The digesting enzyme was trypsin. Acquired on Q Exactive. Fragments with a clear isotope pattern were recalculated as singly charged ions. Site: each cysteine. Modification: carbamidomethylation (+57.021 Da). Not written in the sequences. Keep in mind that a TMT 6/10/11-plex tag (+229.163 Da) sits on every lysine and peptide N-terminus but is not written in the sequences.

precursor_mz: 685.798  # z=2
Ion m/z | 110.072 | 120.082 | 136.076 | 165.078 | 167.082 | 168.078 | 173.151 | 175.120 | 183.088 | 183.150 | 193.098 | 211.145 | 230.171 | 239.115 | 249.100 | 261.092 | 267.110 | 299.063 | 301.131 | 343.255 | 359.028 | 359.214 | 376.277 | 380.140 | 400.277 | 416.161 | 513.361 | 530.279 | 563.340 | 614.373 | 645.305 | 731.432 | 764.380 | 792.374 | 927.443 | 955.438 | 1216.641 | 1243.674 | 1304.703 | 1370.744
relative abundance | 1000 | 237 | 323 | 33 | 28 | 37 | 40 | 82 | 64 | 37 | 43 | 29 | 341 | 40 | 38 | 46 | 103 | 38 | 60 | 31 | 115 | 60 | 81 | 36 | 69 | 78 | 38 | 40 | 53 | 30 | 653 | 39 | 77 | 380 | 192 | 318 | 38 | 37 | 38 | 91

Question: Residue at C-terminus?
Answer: Methionine (M).

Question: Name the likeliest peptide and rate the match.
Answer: EGNDFYHEM
Est. probability: 0.95

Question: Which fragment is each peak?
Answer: 416.161 [y3], 359.214 [b1], 530.279 [b3], 645.305 [b4], 792.374 [b5], 955.438 [b6], 261.092 [y2-H2O], 764.380 [a5], 927.443 [a6], 239.115 [int(HE-CO)], 249.100 [int(HE-H2O)], 267.110 [int(HE)], 301.131 [int(YH)], 110.072 [H immonium], 120.082 [F immonium], 136.076 [Y immonium], 230.171 [cleaved tag]

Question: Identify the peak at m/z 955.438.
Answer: The ion at m/z 955.438 is b6, corresponding to the first 6 residues (EGNDFY), charge 1+.